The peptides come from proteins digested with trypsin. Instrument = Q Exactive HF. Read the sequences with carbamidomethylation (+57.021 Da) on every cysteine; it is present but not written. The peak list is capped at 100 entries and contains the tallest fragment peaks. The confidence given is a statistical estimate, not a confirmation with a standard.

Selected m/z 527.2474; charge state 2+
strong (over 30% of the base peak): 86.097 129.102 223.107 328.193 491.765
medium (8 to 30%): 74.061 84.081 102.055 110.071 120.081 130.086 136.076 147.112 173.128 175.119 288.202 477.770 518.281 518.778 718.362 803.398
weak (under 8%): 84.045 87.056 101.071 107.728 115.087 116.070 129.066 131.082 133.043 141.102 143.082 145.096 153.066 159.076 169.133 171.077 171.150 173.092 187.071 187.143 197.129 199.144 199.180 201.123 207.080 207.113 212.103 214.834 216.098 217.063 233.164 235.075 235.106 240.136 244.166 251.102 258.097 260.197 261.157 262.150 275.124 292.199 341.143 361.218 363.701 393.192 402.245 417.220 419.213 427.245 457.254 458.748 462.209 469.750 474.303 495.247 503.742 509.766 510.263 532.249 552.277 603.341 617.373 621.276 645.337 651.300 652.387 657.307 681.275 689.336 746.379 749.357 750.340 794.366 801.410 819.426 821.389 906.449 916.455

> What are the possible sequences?
M[Oxidation]STDEIVSR (very strong, 99%)

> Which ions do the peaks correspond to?
imm(T) at 74.061 | imm(E-H2O) at 84.045 | imm(L/I) at 86.097 | imm(E) at 102.055 | b2-CH4SO+ at 171.077 | y1+ at 175.119 | a2+ at 207.080 | b2-H2O+ at 217.063 | b2+ at 235.075 | y2+ at 262.150 | y3+ at 361.218 | y4+ at 474.303 | precursor-CH4SO++ at 495.247 | y5+ at 603.341 | y7-H2O+ at 801.410 | y7+ at 819.426 | y8+ at 906.449

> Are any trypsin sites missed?
Missed sites: 0.

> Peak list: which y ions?
y1, y2, y3, y4, y5, y7 and y8.

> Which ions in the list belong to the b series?
b2.